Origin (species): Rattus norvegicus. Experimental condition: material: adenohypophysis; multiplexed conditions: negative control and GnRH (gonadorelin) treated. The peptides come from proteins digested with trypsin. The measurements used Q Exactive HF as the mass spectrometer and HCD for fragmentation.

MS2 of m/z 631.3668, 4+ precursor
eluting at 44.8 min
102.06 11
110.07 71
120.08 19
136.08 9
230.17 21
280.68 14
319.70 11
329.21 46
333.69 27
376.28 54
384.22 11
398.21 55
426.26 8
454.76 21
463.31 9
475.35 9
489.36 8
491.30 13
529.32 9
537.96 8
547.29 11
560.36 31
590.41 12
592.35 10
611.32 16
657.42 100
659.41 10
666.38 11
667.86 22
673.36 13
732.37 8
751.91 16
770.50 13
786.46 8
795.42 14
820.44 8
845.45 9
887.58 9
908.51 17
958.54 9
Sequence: (+229.16)-LEGHELPSELPAHLLPPSK(+229.16), very strong
Calculated monoisotopic mass: 2521.4310 Da | Intensity explained: 76% | Backbone bonds with an ion: 13 of 18 | Source protein: EH domain-containing protein 3 (Ehd3, Q8R491) | Organism: Rattus norvegicus | Neutral mass: 2521.438 Da | Order not fixed by the main ion series: L1-G3, P7-E9, P11-A12
Fragment assignments:
376.28 y_1
463.31 y_2
560.36 y_3
280.68 y_3²⁺
657.42 y_4
329.21 y_4²⁺
770.50 y_5
529.32 b_3
666.38 b_4
333.69 b_4²⁺
795.42 b_5
398.21 b_5²⁺
908.51 b_6
454.76 b_6²⁺
611.32 b_9²⁺
667.86 b_10²⁺
751.91 b_12²⁺
820.44 b_13²⁺
547.29 b_13³⁺
102.06 imm(E)
110.07 imm(H)
230.17 tag ion